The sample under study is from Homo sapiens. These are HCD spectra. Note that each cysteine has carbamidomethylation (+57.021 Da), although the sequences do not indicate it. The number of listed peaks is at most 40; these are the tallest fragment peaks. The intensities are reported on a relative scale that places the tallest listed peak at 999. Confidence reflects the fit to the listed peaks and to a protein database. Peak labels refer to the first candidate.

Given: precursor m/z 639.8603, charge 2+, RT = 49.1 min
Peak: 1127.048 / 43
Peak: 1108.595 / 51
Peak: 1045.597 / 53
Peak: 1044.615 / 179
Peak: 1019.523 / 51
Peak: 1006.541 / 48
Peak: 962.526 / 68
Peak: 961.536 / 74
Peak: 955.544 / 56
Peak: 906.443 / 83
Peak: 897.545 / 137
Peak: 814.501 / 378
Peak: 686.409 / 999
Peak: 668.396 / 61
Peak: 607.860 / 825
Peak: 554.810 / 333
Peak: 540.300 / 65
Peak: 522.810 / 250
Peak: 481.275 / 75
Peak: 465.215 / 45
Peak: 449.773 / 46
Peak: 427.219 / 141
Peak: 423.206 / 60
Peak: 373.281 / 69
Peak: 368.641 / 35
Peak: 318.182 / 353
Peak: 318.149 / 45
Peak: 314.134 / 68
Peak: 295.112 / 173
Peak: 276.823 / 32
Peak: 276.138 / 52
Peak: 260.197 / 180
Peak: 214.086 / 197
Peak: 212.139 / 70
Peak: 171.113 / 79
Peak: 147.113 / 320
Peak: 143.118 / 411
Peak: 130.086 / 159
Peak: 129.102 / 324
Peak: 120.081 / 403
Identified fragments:
m/z 147.11: y1
m/z 260.20: y2
m/z 373.28: y3
m/z 686.41: y6
m/z 814.50: y7
m/z 961.54: y8
m/z 481.28: y8^2
m/z 1108.60: y9
m/z 554.81: y9^2
m/z 171.11: b2
m/z 318.18: b3
m/z 465.22: b4
m/z 906.44: b8
m/z 1019.52: b9
m/z 129.10: y1-H2O
m/z 130.09: y1-NH3
m/z 668.40: y6-H2O
m/z 897.55: y8-CH4SO
m/z 1044.62: y9-CH4SO
m/z 522.81: y9-CH4SO^2
m/z 143.12: a2
m/z 607.86: precursor-CH4SO^2
m/z 276.14: int M[+15.9949]K
m/z 295.11: int FM[+15.9949]
m/z 314.13: int PSE
m/z 423.21: int FM[+15.9949]K
m/z 427.22: int PSEL
m/z 540.30: int PSELL
m/z 120.08: imm(F)
Sequence: GIFM[+15.9949]KPSELLK - high
Chemical formula: C59H99N13O16S
Mass error: +0.5 ppm
Matched intensity: 90%
Bond coverage: 7 of 10
Protein match: Stromal cell-derived factor 2 (SDF2, Q99470)
Observed mass: 1277.706 Da